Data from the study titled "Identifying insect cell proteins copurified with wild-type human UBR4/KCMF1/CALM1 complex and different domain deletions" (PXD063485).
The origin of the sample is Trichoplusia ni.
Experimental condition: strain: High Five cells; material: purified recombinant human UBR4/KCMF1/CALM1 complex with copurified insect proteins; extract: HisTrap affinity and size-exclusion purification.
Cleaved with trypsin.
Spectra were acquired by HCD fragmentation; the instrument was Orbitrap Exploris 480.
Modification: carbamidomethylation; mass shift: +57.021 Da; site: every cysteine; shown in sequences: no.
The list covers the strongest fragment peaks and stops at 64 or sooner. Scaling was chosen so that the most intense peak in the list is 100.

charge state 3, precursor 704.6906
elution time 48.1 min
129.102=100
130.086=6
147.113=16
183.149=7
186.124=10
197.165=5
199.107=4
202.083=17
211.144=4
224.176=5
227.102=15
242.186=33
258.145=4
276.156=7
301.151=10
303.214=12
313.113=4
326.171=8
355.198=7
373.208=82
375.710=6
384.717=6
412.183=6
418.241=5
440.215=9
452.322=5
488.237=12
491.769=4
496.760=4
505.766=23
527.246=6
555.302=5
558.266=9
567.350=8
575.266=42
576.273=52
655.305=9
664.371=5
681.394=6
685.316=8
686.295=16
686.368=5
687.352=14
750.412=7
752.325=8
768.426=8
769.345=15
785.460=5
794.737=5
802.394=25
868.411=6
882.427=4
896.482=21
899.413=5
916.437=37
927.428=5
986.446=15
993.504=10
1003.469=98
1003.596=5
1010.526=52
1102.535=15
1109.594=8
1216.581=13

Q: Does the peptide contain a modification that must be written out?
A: Negative.

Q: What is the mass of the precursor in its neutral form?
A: First m/z − 1.00728, then × 3: 2111.050 Da.

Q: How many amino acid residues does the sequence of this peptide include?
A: Peptide length = 19 residues.

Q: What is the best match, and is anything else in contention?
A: KLPLDNSQNVSNVQSDPEK [99%]

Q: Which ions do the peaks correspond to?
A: 129.10 y1-H2O; 130.09 y1-NH3; 147.11 y1; 183.15 int(LP-CO); 199.11 int(PE-CO); 202.08 int(NS); 211.14 int(LP); 224.18 b2-H2O; 227.10 int(PE); 242.19 b2; 258.15 y2-H2O; 276.16 y2; 301.15 int(NVS); 326.17 int(PLD); 355.20 y3-H2O; 373.21 y3; 375.71 b7-H2O^2+; 384.72 b7^2+; 440.22 int(PLDN); 452.32 b4; 488.24 y4; 496.76 b9-H2O^2+; 505.77 b9^2+; 527.25 int(PLDNS); 555.30 b10^2+; 567.35 b5; 575.27 y5; 655.31 int(PLDNSQ); 664.37 b6-NH3; 681.39 b6; 685.32 y6-H2O; 686.30 y6-NH3; 750.41 b7-H2O; 768.43 b7; 802.39 y7; 896.48 b8; 899.41 y8-NH3; 916.44 y8; 927.43 y17-NH3^2+; 986.45 y9-NH3; 993.50 b9-NH3; 1003.47 y9; 1010.53 b9; 1102.54 y10; 1109.59 b10; 1216.58 y11

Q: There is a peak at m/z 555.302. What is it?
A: m/z 555.302: b10^2+, the first 10 residues (KLPLDNSQNV), charge 2+.

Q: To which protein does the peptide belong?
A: Kinesin-related protein 4-like (LOC113502691, A0A7E5WHH8), residues 1123 to 1141.